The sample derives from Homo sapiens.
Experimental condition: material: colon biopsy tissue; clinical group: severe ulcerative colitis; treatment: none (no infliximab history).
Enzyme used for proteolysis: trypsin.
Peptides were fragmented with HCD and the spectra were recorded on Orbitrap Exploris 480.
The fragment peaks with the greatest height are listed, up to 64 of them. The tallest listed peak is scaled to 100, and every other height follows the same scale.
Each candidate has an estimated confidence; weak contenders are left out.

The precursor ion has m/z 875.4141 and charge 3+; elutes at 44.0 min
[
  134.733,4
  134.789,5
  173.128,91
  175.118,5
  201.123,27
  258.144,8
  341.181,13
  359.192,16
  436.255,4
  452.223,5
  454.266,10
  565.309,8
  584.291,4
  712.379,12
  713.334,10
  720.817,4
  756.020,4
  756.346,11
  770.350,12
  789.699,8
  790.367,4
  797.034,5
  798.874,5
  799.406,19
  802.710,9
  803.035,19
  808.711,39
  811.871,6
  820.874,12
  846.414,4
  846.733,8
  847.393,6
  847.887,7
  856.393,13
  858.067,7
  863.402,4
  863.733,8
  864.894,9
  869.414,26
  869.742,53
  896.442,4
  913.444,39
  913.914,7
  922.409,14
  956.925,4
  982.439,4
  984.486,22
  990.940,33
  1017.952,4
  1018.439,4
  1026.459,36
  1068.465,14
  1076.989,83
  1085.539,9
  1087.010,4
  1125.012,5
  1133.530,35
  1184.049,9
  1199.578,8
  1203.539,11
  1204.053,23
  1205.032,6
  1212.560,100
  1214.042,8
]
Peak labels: 175.118 y1 +R, 452.223 y3 +NY, 565.309 y4 +L, 712.379 y5 +F, 799.406 y6 +S, 913.444 y7 +N, 984.486 y8 +A, 1085.539 y9 +T, 1199.578 y10 +N, 864.894 y14++, 922.409 y15++ +D, 990.940 y16++ +H, 1026.459 y17++ +A, 1076.989 y18++ +T, 1133.530 y19++ +L, 1184.049 y20++ +T, 789.699 y20+++, 1212.560 y21++ +G, 808.711 y21+++, 201.123 b2 +SI, 258.144 b3 +G, 359.192 b4 +T, 896.442 b9, 584.291 b11++ +RD, 713.334 b13++ +EE, 770.350 b14++ +N, 820.874 b15++ +T, 856.393 b16++ +A, 956.925 b18++ +NS, 1087.010 b20++ +FL, 720.817 y12-NH3++, 982.439 y16-NH3++, 1017.952 y17-NH3++, 1068.465 y18-NH3++, 1125.012 y19-NH3++, 1203.539 y21-H2O++, 1204.053 y21-NH3++, 341.181 b4-H2O, 454.266 b5-H2O, 811.871 b15-H2O++, 847.393 b16-H2O++, 847.887 b16-NH3++, 173.128 a2, 869.414 precursor-H2O+++, 869.742 precursor-NH3+++
Top hit: SIGTLTAHDRDEENTANSFLNYR
Chance of being right: 99%
PTMs: none
Chemical formula: C110H170N34O41
Calculated monoisotopic mass: 2623.2263 Da
Mass error: -2.2 ppm
Cleavages seen: 18 of 22
Taxon: Homo sapiens
Cleavage: one end was not made by the enzyme